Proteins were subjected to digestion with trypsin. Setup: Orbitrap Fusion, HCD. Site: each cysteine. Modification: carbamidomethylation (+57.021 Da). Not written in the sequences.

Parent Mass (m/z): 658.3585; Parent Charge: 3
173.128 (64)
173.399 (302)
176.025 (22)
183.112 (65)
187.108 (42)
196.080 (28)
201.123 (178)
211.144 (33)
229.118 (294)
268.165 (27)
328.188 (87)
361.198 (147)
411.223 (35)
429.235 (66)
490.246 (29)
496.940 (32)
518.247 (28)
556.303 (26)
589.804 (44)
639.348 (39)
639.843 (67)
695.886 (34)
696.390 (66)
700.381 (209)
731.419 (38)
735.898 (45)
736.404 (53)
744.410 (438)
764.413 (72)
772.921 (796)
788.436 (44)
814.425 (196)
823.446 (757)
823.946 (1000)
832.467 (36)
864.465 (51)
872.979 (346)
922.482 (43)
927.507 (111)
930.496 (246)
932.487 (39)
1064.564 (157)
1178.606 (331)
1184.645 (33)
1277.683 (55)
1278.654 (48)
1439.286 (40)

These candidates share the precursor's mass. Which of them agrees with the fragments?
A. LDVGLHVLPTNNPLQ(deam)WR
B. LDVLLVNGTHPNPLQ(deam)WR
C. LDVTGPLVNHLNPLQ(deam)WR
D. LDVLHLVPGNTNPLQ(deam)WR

C
Matched b and y ions per candidate: 9 for A, 9 for B, 20 for C and 9 for D.

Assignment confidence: near certain, 99%
Peak identities: 201.123 [a2]; 211.144 [internal-PL]; 229.118 [b2]; 268.165 [internal-GPL]; 328.188 [b3]; 361.198 [y2]; 411.223 [b4-H2O]; 429.235 [b4]; 490.246 [y3]; 589.804 [y9^2]; 639.348 [y10^2]; 695.886 [y11^2]; 696.390 [b7]; 700.381 [y5]; 735.898 [y12-NH3^2]; 736.404 [y12-NH3^2 M+1]; 744.410 [y12^2]; 764.413 [y13-NH3^2]; 772.921 [y13^2]; 814.425 [y6]; 823.446 [y14^2]; 823.946 [y14^2 M+1]; 864.465 [y15-NH3^2]; 872.979 [y15^2]; 927.507 [y7]; 930.496 [y16^2]; 1064.564 [y8]; 1178.606 [y9]; 1277.683 [y10]